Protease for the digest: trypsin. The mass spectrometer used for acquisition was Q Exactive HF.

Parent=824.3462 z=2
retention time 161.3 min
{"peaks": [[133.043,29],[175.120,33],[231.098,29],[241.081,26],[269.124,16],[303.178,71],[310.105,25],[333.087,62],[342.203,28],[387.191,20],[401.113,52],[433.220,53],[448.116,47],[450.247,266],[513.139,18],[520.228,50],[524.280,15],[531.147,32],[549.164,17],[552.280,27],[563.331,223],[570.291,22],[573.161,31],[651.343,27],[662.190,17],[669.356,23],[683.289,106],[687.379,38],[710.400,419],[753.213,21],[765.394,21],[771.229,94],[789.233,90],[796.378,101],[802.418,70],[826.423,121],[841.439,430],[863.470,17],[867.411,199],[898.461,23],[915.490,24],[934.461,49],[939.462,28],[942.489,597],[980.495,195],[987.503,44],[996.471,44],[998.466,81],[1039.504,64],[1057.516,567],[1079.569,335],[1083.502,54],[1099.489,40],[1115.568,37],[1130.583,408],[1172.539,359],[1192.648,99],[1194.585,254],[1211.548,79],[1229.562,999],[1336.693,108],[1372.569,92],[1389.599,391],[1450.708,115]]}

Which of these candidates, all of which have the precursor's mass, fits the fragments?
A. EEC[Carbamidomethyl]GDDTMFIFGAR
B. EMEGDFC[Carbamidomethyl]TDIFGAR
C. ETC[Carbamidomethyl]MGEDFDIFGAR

Answer A: EEC[Carbamidomethyl]GDDTMFIFGAR. Matched b and y ions per candidate: 11 for A, 4 for B and 5 for C.

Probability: 99%
Ion assignments:
m/z 133.043: imm C(cam)
m/z 175.120: y1
m/z 231.098: a2
m/z 241.081: b2-H2O
m/z 303.178: y3
m/z 333.087: int(C[Carbamidomethyl]GD)
m/z 401.113: b3-H2O
m/z 433.220: y4-NH3
m/z 448.116: int(C[Carbamidomethyl]GDD)
m/z 450.247: y4
m/z 563.331: y5
m/z 573.161: b5-H2O
m/z 710.400: y6
m/z 789.233: b7-H2O
m/z 841.439: y7
m/z 942.489: y8
m/z 1039.504: y9-H2O
m/z 1057.516: y9
m/z 1172.539: y10
m/z 1211.548: y11-H2O
m/z 1229.562: y11
m/z 1372.569: y12-NH3
m/z 1389.599: y12
Probable co-eluting peptide: TPNGSIVIALYDEEK (2+, m/z 824.93): y4 520.228, b6 570.291, b7 669.356, y5 683.289, y6 796.378, y7 867.411, y8 980.495, y9 1079.569, y10 1192.648, y12 1336.693